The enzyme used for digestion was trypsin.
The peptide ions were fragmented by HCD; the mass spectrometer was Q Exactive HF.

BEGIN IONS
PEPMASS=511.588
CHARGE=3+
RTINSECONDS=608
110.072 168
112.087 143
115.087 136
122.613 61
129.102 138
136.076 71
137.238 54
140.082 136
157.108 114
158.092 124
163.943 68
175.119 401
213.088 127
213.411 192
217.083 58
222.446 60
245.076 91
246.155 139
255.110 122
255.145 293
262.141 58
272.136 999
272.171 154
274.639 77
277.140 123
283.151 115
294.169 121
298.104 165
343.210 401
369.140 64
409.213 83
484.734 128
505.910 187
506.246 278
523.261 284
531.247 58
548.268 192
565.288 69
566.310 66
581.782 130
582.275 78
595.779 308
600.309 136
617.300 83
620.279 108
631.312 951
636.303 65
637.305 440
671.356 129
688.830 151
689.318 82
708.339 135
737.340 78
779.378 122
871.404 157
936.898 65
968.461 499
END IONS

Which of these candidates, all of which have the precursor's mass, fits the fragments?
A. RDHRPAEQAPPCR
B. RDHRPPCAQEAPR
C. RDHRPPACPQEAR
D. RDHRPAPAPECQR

Answer: B
For the b and y ions, the match counts are 9 for A, 15 for B, 11 for C and 9 for D.

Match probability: 0.99
Peak labels: 110.072 immonium H, 112.087 immonium R-NH3, 157.108 y(1)-H2O, 158.092 y(1)-NH3, 175.119 y(1), 255.110 b(2)-NH3, 255.145 y(2)-NH3, 272.136 b(2), 272.171 y(2), 274.639 b(4)-NH3++, 283.151 b(4)++, 294.169 int HR, 343.210 y(3), 484.734 y(9)++, 505.910 parent-NH3+++, 506.246 int DHRP, 531.247 b(9)++, 548.268 b(4)-NH3, 565.288 b(4), 595.779 b(10)++, 600.309 y(5), 631.312 y(11)++, 671.356 y(6), 688.830 y(12)++, 871.404 y(8), 968.461 y(9)